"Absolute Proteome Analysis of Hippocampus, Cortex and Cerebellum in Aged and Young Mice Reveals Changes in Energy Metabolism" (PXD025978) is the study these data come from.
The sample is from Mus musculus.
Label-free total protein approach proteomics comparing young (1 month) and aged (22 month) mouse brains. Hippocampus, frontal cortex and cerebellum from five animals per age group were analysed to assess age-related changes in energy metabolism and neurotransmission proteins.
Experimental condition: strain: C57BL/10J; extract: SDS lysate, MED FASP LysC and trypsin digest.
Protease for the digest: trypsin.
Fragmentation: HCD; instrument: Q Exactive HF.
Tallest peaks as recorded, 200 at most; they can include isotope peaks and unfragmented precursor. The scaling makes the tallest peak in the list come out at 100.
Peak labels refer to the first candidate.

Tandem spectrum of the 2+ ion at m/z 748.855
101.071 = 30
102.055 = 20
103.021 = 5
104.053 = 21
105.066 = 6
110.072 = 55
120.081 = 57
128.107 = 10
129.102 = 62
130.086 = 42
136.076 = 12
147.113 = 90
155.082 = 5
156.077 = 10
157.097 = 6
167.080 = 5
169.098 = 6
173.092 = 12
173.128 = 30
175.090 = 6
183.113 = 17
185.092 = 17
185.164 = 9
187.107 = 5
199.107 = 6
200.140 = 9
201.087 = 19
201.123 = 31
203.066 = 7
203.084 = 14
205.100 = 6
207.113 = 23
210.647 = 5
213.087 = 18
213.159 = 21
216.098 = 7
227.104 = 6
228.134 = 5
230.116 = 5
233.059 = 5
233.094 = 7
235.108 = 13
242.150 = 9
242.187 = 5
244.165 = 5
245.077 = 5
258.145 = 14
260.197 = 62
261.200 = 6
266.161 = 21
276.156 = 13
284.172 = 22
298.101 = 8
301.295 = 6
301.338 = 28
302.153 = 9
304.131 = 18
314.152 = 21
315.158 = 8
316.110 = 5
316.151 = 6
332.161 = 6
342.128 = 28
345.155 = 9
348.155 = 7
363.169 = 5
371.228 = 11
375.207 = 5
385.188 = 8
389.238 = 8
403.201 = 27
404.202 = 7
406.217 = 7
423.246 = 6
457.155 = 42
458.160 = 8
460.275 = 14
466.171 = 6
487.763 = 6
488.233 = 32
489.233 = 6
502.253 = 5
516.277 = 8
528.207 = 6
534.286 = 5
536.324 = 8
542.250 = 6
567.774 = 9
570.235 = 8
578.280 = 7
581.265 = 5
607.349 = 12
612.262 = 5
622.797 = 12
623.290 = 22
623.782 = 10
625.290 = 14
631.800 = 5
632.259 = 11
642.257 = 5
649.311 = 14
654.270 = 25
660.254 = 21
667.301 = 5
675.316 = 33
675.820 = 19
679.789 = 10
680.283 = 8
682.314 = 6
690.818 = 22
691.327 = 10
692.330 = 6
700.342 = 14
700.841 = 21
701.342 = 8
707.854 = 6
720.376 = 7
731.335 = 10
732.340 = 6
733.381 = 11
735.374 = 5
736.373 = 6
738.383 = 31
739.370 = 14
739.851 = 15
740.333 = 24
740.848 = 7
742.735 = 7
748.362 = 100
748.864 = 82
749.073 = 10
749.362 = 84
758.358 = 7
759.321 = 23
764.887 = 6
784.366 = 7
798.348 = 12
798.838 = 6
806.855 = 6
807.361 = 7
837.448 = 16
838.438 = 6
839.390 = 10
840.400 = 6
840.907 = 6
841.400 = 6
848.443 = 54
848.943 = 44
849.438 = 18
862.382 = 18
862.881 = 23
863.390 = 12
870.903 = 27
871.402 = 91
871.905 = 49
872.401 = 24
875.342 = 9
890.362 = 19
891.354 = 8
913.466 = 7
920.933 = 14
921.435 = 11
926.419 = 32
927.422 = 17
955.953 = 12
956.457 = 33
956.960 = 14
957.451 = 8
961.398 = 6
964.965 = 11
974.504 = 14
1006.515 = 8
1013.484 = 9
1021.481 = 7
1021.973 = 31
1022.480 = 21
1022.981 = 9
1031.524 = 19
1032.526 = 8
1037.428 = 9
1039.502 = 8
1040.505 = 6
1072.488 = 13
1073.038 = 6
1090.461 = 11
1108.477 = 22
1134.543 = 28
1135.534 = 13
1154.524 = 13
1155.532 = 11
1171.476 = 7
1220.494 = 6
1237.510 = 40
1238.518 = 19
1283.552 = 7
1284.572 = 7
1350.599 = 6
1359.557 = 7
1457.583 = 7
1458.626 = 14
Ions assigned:
imm Q 101.071
imm E 102.055
imm M 104.053
imm H 110.072
imm F 120.081
y1-H2O 129.102
y1-NH3 130.086
y1 147.113
a2 207.113
b2 235.108
y2-H2O 242.187
y2 260.197
y2 iso1 261.200
b3-H2O 345.155
FAE internal 348.155
b3 363.169
y3-H2O 371.228
y3 389.238
y4 460.275
b4 466.171
y8²⁺ 487.763
y9²⁺ 516.277
y10²⁺ 567.774
y5 607.349
y11-H2O²⁺ 622.797
y11-NH3²⁺ 623.290
y11²⁺ 631.800
a6 632.259
b6 660.254
y12²⁺ 675.316
y12²⁺ iso1 675.820
y6-H2O 720.376
y6 738.383
prec-H2O²⁺ 739.851
prec-NH3²⁺ 740.333
b7 759.321
y7 837.448
b8 890.362
y8 974.504
y9 1031.524
y9 iso1 1032.526
b9 1037.428
b10-H2O 1090.461
b10 1108.477
y10 1134.543
b11-NH3 1220.494
b11 1237.510
b11 iso1 1238.518
b12 1350.599
Proposed peptide: FSQCGHVMFAEIK - 99%
PTMs: none; Elemental formula: C67H101N17O18S2; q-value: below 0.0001; Protein match: Myelin expression factor 2 (Myef2, Q8C854); Observed mass: 1495.695 Da